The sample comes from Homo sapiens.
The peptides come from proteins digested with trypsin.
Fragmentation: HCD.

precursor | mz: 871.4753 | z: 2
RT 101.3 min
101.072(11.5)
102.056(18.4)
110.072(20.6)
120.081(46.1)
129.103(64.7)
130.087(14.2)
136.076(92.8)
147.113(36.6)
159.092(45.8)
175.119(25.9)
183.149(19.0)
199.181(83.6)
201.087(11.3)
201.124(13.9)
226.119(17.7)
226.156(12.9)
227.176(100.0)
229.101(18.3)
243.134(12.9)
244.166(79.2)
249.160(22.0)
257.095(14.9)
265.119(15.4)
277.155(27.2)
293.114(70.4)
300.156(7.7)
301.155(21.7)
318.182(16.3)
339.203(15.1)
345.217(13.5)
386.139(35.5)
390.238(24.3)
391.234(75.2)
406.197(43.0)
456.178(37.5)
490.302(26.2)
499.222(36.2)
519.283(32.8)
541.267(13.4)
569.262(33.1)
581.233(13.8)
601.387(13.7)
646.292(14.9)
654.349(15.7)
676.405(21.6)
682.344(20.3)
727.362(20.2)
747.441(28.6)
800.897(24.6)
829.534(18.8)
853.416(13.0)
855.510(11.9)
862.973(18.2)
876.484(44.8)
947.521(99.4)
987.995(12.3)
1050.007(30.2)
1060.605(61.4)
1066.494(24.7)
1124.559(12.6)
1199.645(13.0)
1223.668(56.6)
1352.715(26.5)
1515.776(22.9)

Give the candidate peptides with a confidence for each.
ILYEYLAEASVVFPK
Confidence: firm, 99%
Not ruled out: n/a

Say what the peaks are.
102.056 -> E immonium, 120.081 -> F immonium, 129.103 -> y1-H2O, 130.087 -> y1-NH3, 136.076 -> Y immonium, 147.113 -> y1, 199.181 -> a2, 201.087 -> internal AE, 226.156 -> y2-H2O, 227.176 -> b2, 244.166 -> y2, 249.160 -> internal LY-CO, 265.119 -> internal YE-CO, 277.155 -> internal LY, 293.114 -> internal YE, 390.238 -> b3, 391.234 -> y3, 406.197 -> internal LYE, 456.178 -> internal YEY, 490.302 -> y4, 519.283 -> b4, 569.262 -> internal LYEY, 654.349 -> a5, 676.405 -> y6, 682.344 -> b5, 747.441 -> y7, 876.484 -> y8, 947.521 -> y9, 1060.605 -> y10, 1223.668 -> y11, 1352.715 -> y12, 1515.776 -> y13

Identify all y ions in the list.
y1, y2, y3, y4, y6, y7, y8, y9, y10, y11, y12 and y13.

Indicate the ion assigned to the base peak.
The ion observed at m/z 227.176 is b2. It represents the first 2 residues (IL), charge 1+.

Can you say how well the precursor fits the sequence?
Theoretical m/z 871.4742; mass error +1.3 ppm.